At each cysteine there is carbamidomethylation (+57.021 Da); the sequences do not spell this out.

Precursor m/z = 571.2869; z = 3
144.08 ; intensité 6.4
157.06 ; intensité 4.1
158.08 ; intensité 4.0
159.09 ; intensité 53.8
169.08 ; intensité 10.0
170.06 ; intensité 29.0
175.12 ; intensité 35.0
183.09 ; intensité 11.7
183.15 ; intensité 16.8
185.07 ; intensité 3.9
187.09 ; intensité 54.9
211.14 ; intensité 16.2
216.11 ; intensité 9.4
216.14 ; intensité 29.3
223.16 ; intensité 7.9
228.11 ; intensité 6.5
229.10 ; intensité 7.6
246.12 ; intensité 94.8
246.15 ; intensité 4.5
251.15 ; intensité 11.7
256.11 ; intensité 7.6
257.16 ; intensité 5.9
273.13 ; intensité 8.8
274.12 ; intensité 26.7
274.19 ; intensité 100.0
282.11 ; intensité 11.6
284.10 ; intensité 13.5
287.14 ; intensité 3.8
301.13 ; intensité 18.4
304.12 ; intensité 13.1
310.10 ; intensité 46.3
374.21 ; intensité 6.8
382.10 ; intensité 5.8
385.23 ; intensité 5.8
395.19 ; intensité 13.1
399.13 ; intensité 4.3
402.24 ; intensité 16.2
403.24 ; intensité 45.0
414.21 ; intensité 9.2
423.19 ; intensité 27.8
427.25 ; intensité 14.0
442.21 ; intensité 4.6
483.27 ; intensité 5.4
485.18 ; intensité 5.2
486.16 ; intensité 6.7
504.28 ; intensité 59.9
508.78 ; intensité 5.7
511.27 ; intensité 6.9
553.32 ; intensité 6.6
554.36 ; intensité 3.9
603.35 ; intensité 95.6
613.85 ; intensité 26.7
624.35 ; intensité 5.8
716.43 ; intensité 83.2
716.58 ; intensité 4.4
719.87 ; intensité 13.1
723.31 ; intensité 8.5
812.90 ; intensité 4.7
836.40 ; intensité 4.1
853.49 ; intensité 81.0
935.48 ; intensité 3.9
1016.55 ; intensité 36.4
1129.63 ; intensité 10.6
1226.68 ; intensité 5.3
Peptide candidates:
1) SWN[Ammonia-loss]DPLYHLVTEVR - leaning, 75%
2) something unlisted - doubtful, 25%
Marked peaks: 159.09 [imm W]; 175.12 [y1]; 183.15 [internal PL-CO]; 211.14 [internal PL]; 223.16 [internal HL-CO]; 246.12 [a2]; 251.15 [internal HL]; 256.11 [b2-H2O]; 257.16 [y2-NH3]; 273.13 [internal YH-CO]; 274.12 [b2]; 274.19 [y2]; 284.10 [internal WN[Ammonia-loss]]; 301.13 [internal YH]; 310.10 [internal N[Ammonia-loss]DP]; 374.21 [internal PLY]; 399.13 [internal WN[Ammonia-loss]D]; 414.21 [internal LYH]; 423.19 [internal N[Ammonia-loss]DPL]; 427.25 [y7^2]; 486.16 [b4]; 504.28 [y4]; 508.78 [y8^2]; 603.35 [y5]; 613.85 [y10^2]; 624.35 [internal PLYHL]; 716.43 [y6]; 719.87 [y12^2]; 812.90 [y13^2]; 853.49 [y7]; 1016.55 [y8]; 1129.63 [y9]; 1226.68 [y10]

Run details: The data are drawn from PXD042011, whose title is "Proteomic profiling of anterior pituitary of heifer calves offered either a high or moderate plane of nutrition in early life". Sample from Bos taurus. Sample details: material: anterior pituitary; time: 21 weeks of age. The digesting enzyme was trypsin. The measurements used Q Exactive HF as the mass spectrometer and HCD for fragmentation.